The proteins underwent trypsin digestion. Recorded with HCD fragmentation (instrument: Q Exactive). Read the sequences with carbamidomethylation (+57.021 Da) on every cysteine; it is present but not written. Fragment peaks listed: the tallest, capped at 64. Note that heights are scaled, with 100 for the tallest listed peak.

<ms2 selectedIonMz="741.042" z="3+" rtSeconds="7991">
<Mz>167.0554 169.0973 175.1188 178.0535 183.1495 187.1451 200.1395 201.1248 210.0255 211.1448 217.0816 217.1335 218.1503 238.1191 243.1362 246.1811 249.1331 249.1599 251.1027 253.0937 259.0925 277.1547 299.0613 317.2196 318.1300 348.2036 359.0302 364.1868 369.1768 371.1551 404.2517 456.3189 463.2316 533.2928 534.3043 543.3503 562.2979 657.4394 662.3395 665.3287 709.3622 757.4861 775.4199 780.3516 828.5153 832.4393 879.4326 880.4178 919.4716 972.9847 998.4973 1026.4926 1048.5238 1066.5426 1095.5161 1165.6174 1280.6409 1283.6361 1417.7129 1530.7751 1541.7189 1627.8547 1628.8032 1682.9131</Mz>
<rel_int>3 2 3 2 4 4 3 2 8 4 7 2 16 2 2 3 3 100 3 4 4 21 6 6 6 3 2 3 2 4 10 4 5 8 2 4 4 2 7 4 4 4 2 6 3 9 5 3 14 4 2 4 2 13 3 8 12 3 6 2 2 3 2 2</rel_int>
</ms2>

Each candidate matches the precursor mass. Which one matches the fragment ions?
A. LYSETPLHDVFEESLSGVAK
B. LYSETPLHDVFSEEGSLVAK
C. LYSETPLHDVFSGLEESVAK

Answer: C
The number of matched b and y ions is 13 for A, 14 for B and 18 for C.

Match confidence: very high, 99%
Assigned peaks: [(183.15, "internal PL-CO"), (200.14, "y2-H2O"), (201.12, "y2-NH3"), (211.14, "internal PL"), (217.08, "internal SE"), (218.15, "y2"), (243.14, "internal LE"), (249.16, "a2"), (251.10, "internal YS"), (253.09, "internal HD"), (259.09, "internal EE"), (277.15, "b2"), (317.22, "y3"), (318.13, "internal SET"), (348.20, "internal PLH"), (364.19, "b3"), (404.25, "y4"), (463.23, "internal PLHD"), (533.29, "y5"), (562.30, "internal PLHDV"), (662.34, "y6"), (709.36, "y13++"), (775.42, "y7"), (832.44, "y8"), (919.47, "y9"), (972.98, "y18++"), (1048.52, "y10-H2O"), (1066.54, "y10"), (1165.62, "y11"), (1280.64, "y12"), (1417.71, "y13"), (1530.78, "y14"), (1627.85, "y15")]
Probable second peptide in the scan: APAELKGASTHLDQGIVATEQHLVPSAFATLSPIVK, 5+, precursor 740.21. Ions: b2 169.10, y2 246.18, b4 369.18, y4 456.32, y5 543.35, y7 757.49, y8 828.52